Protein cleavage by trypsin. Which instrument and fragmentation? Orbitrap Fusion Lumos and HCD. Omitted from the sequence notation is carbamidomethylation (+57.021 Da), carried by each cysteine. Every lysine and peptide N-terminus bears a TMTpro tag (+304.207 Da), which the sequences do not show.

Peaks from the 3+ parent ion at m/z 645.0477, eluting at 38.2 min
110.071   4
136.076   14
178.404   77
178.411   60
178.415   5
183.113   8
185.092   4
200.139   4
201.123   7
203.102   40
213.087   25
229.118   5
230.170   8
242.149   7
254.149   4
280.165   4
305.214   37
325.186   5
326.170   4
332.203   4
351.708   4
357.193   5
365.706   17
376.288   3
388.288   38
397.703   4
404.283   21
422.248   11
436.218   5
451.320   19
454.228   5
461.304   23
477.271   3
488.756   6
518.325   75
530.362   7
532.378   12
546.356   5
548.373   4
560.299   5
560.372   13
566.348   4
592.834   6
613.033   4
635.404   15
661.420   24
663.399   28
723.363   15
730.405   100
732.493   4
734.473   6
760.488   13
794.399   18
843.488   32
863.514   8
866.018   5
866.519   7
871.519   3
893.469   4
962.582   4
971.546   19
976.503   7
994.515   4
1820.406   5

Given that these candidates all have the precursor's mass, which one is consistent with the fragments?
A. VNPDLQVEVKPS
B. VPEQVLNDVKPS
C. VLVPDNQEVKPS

VNPDLQVEVKPS (A). b and y ions matched to peaks: 11 for A, 5 for B and 6 for C.

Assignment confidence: very high
Fragment matches: {"y2-H2O": 185.092, "y2": 203.102, "tag ion": 305.214, "int. PDL": 326.170, "a1": 376.288, "b1": 404.283, "int. PDLQ": 454.228, "b2": 518.325, "y3": 635.404, "int. EVK": 661.420, "b4": 730.405, "y4": 734.473, "int. VEVK": 760.488, "b5": 843.488, "y5": 863.514, "b10^2": 866.018, "b10^2 M+1": 866.519, "y6": 962.582, "b6": 971.546}